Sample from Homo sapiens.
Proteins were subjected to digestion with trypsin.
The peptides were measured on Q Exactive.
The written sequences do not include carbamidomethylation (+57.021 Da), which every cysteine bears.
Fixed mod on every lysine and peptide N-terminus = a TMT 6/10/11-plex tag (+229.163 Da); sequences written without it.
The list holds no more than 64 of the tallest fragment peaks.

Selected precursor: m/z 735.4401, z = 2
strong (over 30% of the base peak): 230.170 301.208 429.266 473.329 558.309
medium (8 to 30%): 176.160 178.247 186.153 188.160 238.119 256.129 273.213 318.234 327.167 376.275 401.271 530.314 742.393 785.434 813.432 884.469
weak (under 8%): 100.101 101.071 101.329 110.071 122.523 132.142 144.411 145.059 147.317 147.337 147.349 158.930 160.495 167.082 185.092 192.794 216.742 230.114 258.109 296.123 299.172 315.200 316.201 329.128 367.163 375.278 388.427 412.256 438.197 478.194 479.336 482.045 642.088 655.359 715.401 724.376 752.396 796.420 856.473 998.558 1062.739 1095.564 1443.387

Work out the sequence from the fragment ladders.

The precursor at m/z 735.4401 with charge 2+ has a neutral mass of 1468.866 Da.

The b ladder begins at 1.007 (a proton) and is read from the N-terminus:
b1 301.208: +300.201 = A with the terminal +229.16
b2 429.266: +128.058 = Q
b3 558.309: +129.043 = E
b4 655.359: +97.050 = P
b5 742.393: +87.034 = S
b6 813.432: +71.039 = A
b7 884.469: +71.037 = A
The gap from the last b ion to the whole peptide (MH+, less water) is 567.39, which corresponds to a gap that this step does not resolve

Together the steps give AQEPSAA[gap 567.39], with each open stretch written as its mass.

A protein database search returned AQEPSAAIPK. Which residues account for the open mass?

567.39 Da is IPK(tmt), whose residues add up to 567.395.
The whole peptide comes to 1468.866 Da, against 1468.866 measured.

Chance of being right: 99%
Interpreted peaks: immonium Q = 101.071; int PS-H2O = 167.082; int PS = 185.092; int SAA = 230.114; intact tag = 230.170; int PSA-H2O = 238.119; int PSA = 256.129; int QE = 258.109; a1 = 273.213; b1 = 301.208; int PSAA = 327.167; y1 = 376.275; a2 = 401.271; b2 = 429.266; y2 = 473.329; a3 = 530.314; b3 = 558.309; b4 = 655.359; b5 = 742.393; a6 = 785.434; b6 = 813.432; a7 = 856.473; b7 = 884.469